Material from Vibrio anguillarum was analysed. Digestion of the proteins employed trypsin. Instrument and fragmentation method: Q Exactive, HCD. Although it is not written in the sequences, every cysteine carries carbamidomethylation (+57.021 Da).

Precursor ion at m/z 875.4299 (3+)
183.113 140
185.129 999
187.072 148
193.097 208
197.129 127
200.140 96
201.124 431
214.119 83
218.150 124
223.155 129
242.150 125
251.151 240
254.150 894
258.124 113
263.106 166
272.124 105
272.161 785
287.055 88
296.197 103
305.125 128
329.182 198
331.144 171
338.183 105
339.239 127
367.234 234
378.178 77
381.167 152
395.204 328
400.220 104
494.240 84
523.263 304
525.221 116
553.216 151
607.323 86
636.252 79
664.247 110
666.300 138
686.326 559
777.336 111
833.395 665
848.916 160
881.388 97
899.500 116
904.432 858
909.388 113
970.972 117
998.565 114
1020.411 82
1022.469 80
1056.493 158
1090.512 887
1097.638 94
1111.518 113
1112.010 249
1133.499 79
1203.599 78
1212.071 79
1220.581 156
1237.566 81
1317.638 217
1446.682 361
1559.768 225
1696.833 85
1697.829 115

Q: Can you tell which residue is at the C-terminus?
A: Arginine, written R.

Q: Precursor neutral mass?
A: Evaluating 3 × (m/z − 1.00728) gives 2623.268 Da.

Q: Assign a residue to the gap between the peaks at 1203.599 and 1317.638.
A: The residue matching the gap of 114.039 is asparagine (N), residue mass 114.043.

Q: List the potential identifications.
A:
* AISLQGDGWHLENIWAFYQGYR, probability 99%

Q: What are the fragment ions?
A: y2 (338.183), y3 (395.204), y4 (523.263), y5 (686.326), y6 (833.395), y7 (904.432), y8 (1090.512), y9 (1203.599), y10 (1317.638), y11 (1446.682), y12 (1559.768), y13 (1696.833), y13^2 (848.916), y17^2 (1056.493), y20^2 (1220.581), b2 (185.129), b3 (272.161), y3-NH3 (378.178), y18-H2O^2 (1111.518), y18-NH3^2 (1112.010), y20-NH3^2 (1212.071), b3-H2O (254.150), b4-H2O (367.234), int(IS-H2O) (183.113), int(IS) (201.124), int(HL-CO) (223.155), int(LQ) (242.150), int(HL) (251.151), int(WA) (258.124), int(SLQ) (329.182), int(GWH) (381.167), int(HLEN) (494.240), y13+i (1697.829)

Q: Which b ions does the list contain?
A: b2 and b3.

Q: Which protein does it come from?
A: Aminopeptidase PepB (pepB, A0ABR9Z6D6), residues 59 to 80.

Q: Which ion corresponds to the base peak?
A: mz=185.129; ion=b2; description=the first 2 residues (AI), charge 1+